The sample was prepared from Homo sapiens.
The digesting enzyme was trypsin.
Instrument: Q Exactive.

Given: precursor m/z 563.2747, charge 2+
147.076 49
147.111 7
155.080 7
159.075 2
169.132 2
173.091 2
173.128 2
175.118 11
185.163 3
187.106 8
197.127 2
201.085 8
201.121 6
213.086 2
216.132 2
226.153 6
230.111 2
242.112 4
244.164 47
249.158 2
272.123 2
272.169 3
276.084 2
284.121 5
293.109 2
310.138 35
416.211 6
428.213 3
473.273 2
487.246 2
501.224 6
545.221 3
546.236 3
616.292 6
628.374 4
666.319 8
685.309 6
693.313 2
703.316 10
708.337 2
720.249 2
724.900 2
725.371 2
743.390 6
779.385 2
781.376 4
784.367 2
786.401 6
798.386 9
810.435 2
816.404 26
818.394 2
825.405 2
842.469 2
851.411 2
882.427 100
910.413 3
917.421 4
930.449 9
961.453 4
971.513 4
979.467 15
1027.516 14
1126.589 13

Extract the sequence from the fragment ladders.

The neutral mass calculated from the precursor m/z 563.2747 and charge 2+ is 1124.535 Da.

y ladder, starting at 19.018 for water plus a proton, read from the C-terminus:
y1 147.076: +128.058 = Q
y2 310.138: +163.062 = Y
y? 910.413: +600.275 = an open gap
The last y ion falls 215.13 short of MH+, which corresponds to a gap that fits K + S (order open)

With a proton (1.007) as the starting point, the b ladder from the N-terminus reads:
b2 216.132: +215.125 = a gap that fits K + S (order open)
b4 416.211: +200.079 = a gap that fits A + E (order open)
b5 487.246: +71.035 = A
b6 616.292: +129.046 = E
b7 703.316: +87.024 = S
b8 816.404: +113.088 = L/I
b9 979.467: +163.063 = Y
What remains between the final b ion and the whole peptide (MH+, less water)? 128.06 = Q

Sequence with mass gaps: [215.125 Da][200.079 Da]AESLYQ. Read L as L or I.

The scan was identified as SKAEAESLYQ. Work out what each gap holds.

215.125 Da is SK, whose residues add up to 215.127.
200.079 Da is AE, whose residues add up to 200.080.
Calculated mass 1124.535 Da; observed 1124.535 Da.

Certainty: 0.99
Peak identities: 147.076 y1; 216.132 b2; 272.123 int(AEA); 293.109 y2-NH3; 310.138 y2; 416.211 b4; 487.246 b5; 616.292 b6; 685.309 b7-H2O; 693.313 y6-NH3; 703.316 b7; 798.386 b8-H2O; 816.404 b8; 910.413 y8; 961.453 b9-H2O; 979.467 b9